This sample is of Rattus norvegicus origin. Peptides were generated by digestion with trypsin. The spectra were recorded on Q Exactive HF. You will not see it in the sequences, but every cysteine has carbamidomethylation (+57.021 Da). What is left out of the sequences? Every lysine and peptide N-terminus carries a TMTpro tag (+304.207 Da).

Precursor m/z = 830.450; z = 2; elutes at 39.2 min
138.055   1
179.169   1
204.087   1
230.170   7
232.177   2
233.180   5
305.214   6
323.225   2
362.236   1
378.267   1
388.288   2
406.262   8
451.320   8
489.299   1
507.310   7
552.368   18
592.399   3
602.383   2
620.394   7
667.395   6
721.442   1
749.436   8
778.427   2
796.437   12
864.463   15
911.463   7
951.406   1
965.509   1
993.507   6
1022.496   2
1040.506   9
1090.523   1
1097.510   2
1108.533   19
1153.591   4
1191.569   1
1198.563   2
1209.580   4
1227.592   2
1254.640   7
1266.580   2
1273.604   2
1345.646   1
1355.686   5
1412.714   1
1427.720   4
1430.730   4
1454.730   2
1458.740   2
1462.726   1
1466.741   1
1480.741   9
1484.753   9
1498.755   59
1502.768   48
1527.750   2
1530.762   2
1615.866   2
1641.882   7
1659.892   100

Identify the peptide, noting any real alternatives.
TTIEDEDTK (99%)

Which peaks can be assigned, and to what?
451.320 → y1
552.368 → y2
667.395 → y3
796.437 → y4
911.463 → y5
1040.506 → y6
1153.591 → y7
1254.640 → y8
406.262 → b1
507.310 → b2
620.394 → b3
749.436 → b4
864.463 → b5
993.507 → b6
1108.533 → b7
1209.580 → b8
778.427 → y4-H2O
1022.496 → y6-H2O
489.299 → b2-H2O
602.383 → b3-H2O
1090.523 → b7-H2O
1191.569 → b8-H2O
378.267 → a1
592.399 → a3
721.442 → a4
965.509 → a6
1659.892 → parent
305.214 → cleaved tag

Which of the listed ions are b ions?
b1, b2, b3, b4, b5, b6, b7 and b8.

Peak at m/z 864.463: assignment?
The peak at m/z 864.463 belongs to b5, i.e. the first 5 residues (TTIED), charge 1+.

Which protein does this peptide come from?
Calcium/calmodulin-dependent protein kinase type II subunit alpha (Camk2a, P11275), residues 336 to 344.

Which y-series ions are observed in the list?
y1, y2, y3, y4, y5, y6, y7 and y8.